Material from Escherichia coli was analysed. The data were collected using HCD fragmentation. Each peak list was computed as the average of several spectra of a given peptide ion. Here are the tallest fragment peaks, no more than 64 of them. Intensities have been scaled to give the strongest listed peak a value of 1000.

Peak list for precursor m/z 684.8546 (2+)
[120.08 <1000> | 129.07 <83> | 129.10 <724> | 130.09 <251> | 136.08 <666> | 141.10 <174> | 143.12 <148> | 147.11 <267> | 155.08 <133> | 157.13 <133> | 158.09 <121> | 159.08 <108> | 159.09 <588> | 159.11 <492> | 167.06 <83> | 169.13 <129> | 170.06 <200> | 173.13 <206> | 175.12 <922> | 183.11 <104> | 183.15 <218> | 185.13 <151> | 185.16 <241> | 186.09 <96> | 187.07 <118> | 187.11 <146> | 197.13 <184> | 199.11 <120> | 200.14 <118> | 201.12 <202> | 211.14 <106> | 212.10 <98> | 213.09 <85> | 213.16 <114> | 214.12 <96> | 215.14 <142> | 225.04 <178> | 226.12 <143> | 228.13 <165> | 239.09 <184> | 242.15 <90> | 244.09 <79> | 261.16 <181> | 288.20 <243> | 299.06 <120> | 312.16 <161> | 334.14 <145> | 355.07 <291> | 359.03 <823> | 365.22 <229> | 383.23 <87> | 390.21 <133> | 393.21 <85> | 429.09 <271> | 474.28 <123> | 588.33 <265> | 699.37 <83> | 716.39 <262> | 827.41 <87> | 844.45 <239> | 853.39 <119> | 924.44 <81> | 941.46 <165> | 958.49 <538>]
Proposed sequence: Q[Gln->pyro-Glu]LSVNQQNWLR
Match confidence: very strong
Modifications: cyclisation to pyroglutamate on Q1
Formula: C60H93N19O18
Monoisotopic mass: 1367.6946 Da
Intensity explained: 27%
Bond coverage: 8 of 10
Taxon: Escherichia coli
Matched peaks:
[120.08 <1000> "none" | 129.07 <83> "none" | 129.10 <724> "none" | 130.09 <251> "none" | 136.08 <666> "none" | 141.10 <174> "none" | 143.12 <148> "none" | 147.11 <267> "none" | 155.08 <133> "none" | 157.13 <133> "none" | 158.09 <121> "y1-NH3" | 159.08 <108> "none" | 159.09 <588> "immonium W" | 159.11 <492> "none" | 167.06 <83> "none" | 169.13 <129> "none" | 170.06 <200> "none" | 173.13 <206> "none" | 175.12 <922> "y1" | 183.11 <104> "none" | 183.15 <218> "none" | 185.13 <151> "none" | 185.16 <241> "none" | 186.09 <96> "none" | 187.07 <118> "none" | 187.11 <146> "none" | 197.13 <184> "a2" | 199.11 <120> "none" | 200.14 <118> "none" | 201.12 <202> "none" | 211.14 <106> "none" | 212.10 <98> "none" | 213.09 <85> "none" | 213.16 <114> "none" | 214.12 <96> "none" | 215.14 <142> "none" | 225.04 <178> "none" | 226.12 <143> "none" | 228.13 <165> "none" | 239.09 <184> "none" | 242.15 <90> "none" | 244.09 <79> "none" | 261.16 <181> "none" | 288.20 <243> "y2" | 299.06 <120> "none" | 312.16 <161> "b3" | 334.14 <145> "none" | 355.07 <291> "none" | 359.03 <823> "none" | 365.22 <229> "none" | 383.23 <87> "none" | 390.21 <133> "none" | 393.21 <85> "b4-H2O" | 429.09 <271> "none" | 474.28 <123> "y3" | 588.33 <265> "y4" | 699.37 <83> "none" | 716.39 <262> "y5" | 827.41 <87> "none" | 844.45 <239> "y6" | 853.39 <119> "none" | 924.44 <81> "none" | 941.46 <165> "y7-NH3" | 958.49 <538> "y7"]